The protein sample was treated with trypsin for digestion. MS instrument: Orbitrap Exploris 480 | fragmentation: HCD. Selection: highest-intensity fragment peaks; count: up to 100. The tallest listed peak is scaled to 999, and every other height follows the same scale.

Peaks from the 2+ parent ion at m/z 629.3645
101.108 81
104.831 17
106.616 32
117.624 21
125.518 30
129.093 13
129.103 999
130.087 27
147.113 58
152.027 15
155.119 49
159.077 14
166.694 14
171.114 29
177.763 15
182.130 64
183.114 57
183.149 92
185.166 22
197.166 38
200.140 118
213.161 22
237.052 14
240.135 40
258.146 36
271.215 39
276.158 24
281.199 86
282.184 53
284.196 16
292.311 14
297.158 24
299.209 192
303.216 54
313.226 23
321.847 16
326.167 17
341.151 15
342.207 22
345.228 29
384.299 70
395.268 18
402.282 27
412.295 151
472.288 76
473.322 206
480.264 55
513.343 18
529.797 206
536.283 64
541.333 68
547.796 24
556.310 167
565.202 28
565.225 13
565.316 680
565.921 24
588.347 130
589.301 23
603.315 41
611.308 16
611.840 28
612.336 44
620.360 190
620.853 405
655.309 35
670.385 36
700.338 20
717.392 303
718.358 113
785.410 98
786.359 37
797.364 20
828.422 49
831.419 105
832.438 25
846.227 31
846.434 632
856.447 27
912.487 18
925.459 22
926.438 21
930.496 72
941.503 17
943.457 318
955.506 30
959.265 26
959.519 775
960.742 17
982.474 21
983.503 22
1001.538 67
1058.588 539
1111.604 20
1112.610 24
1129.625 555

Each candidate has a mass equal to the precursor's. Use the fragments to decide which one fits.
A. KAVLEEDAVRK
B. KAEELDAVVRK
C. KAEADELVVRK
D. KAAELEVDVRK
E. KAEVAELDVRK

A; KAVLEEDAVRK.

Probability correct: 0.99
Interpreted peaks:
  101.108 a1
  129.103 y1-H2O
  130.087 y1-NH3
  147.113 y1
  171.114 internal AV
  182.130 b2-H2O
  183.114 b2-NH3
  185.166 internal VL-CO
  200.140 b2
  213.161 internal VL
  271.215 a3
  281.199 b3-H2O
  282.184 b3-NH3
  284.196 internal AVL
  299.209 b3
  303.216 y2
  384.299 a4
  395.268 b4-NH3
  402.282 y3
  412.295 b4
  473.322 y4
  480.264 y8²⁺
  513.343 a5
  529.797 y9²⁺
  541.333 b5
  547.796 b10-NH3²⁺
  556.310 b10²⁺
  565.316 y10²⁺
  588.347 y5
  620.360 precursor-H2O²⁺
  620.853 precursor-NH3²⁺
  670.385 b6
  717.392 y6
  785.410 b7
  828.422 y7-H2O
  846.434 y7
  856.447 b8
  941.503 y8-H2O
  955.506 b9
  959.519 y8
  1058.588 y9
  1111.604 b10
  1112.610 y10-NH3
  1129.625 y10